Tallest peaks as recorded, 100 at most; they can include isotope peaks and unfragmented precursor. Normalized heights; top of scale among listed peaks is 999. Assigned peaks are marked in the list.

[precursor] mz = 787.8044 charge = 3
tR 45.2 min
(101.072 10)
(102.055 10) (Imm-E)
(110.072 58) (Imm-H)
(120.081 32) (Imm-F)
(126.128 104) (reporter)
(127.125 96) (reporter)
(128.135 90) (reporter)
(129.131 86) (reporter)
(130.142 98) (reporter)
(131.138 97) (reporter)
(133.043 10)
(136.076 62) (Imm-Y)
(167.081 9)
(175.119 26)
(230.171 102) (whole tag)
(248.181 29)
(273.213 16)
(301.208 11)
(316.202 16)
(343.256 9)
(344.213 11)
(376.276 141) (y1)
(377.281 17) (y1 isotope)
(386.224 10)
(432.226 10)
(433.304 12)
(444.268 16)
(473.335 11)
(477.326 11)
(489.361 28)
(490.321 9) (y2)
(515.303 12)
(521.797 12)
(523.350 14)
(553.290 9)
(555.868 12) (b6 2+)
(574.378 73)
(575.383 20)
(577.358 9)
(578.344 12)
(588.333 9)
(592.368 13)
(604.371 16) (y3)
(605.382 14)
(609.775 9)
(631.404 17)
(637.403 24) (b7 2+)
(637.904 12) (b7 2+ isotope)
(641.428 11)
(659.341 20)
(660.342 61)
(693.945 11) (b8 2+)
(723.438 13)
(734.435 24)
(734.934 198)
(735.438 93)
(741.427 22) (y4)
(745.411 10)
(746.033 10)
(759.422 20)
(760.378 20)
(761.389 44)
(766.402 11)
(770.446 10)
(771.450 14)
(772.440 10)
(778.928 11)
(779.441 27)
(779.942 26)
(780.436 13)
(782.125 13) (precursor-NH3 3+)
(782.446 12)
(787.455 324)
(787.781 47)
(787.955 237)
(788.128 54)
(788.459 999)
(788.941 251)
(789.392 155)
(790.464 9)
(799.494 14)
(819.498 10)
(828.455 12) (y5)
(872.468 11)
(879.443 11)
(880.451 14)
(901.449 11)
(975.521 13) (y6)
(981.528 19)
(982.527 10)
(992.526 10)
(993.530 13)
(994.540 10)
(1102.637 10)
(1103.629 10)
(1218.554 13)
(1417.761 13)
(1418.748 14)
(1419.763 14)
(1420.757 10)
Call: (tmt)-EK(tmt)PLALYIFSHNNK(tmt)
Match confidence: 0.99
Mods: a TMT 6/10/11-plex tag on the N-terminus, a TMT 6/10/11-plex tag on K2 and a TMT 6/10/11-plex tag on K14
Molecular formula: C102[13C]12H180N23[15N]3O27
Precursor mass error: +3.8 ppm
Intensity explained: 25%
Cleavages seen: 8 of 13
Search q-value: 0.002
Precursor neutral mass: 2360.391 Da

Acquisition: Origin (species): Rattus norvegicus. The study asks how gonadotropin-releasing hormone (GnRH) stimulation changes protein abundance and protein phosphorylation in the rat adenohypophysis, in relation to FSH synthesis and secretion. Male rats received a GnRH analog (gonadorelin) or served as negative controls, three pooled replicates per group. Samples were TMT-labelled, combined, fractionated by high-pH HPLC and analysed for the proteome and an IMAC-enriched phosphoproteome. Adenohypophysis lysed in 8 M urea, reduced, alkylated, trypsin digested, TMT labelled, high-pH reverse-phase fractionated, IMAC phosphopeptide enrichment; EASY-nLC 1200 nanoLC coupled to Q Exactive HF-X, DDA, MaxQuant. The sample: material: adenohypophysis; multiplexed conditions: negative control and GnRH (gonadorelin) treated. Digestion enzyme: trypsin. How were the ions fragmented? By HCD.